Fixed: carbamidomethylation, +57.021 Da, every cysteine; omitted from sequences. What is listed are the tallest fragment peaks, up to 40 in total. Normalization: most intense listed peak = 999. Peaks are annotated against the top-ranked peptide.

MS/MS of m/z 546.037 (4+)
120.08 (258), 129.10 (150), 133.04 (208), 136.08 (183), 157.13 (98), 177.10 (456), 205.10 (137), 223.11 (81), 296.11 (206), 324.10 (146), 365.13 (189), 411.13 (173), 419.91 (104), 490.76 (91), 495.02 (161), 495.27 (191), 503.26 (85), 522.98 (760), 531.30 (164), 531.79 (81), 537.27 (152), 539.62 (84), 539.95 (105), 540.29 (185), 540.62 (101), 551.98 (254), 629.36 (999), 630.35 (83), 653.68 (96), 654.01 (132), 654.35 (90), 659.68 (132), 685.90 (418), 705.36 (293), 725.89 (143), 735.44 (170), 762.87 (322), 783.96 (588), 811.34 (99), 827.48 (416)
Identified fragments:
ion	m/z
immonium F	120.08
y1-H2O	129.10
immonium C(cam)	133.04
immonium Y	136.08
a2	177.10
b2	205.10
int CY-CO	296.11
int CY	324.10
b3	365.13
int CYS	411.13
y11+++	419.91
y17++++	495.02
y17++++ isotope	495.27
y14+++	522.98
y9++	531.30
y15+++	551.98
y11++	629.36
y17+++	659.68
y12++	685.90
y13++	735.44
y14++	783.96
b7	811.34
y15++	827.48
Top hit: GFCYSPVLPVHQKVHVGEK (strong, 90%)
Chemical formula: C100H153N27O26S
Theoretical neutral mass: 2180.1201 Da
Intensity explained: 75%
Backbone bonds with an ion: 8 of 18
Neutral mass: 2180.119 Da
Residues the ladder does not order: G1-F2, P9-V10, H11-K19

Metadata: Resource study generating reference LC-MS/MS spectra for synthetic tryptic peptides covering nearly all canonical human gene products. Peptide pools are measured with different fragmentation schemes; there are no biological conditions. The sample: run type: standard. Fragmentation = HCD. The peptides are synthetic standards.